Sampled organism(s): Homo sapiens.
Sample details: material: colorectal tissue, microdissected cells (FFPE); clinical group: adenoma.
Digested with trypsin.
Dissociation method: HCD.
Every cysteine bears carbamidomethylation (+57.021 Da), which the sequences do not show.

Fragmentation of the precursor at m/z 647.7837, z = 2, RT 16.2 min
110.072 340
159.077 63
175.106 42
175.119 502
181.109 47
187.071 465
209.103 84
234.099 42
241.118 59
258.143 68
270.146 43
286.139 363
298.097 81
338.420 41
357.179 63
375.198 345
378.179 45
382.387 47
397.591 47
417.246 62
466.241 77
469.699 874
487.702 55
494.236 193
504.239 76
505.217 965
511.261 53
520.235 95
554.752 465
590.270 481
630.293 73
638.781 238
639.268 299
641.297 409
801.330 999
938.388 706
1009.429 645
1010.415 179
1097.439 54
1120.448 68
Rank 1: DAVAHCHEAER
Est. probability: 0.99
Mods: only the fixed ones | Theoretical neutral mass: 1293.5520 Da | Matched intensity: 90% | Bonds covered: 9 of 10 | Residues whose order the peaks leave open: A9-E10
Identified fragments: 801.33 (y6), 505.22 (y8^2), 469.70 (y7^2), 938.39 (y7), 1009.43 (y8), 175.12 (y1), 590.27 (y10^2), 187.07 (b2), 554.75 (y9^2), 641.30 (y5), 286.14 (b3), 375.20 (y3), 110.07 (imm. H), 639.27 (precursor-NH3^2), 638.78 (precursor-H2O^2), 494.24 (b5), 209.10 (int AH), 298.10 (int HC), 466.24 (a5), 504.24 (y4), 1120.45 (b10), 258.14 (a3), 357.18 (b4), 159.08 (a2), 181.11 (int AH-CO)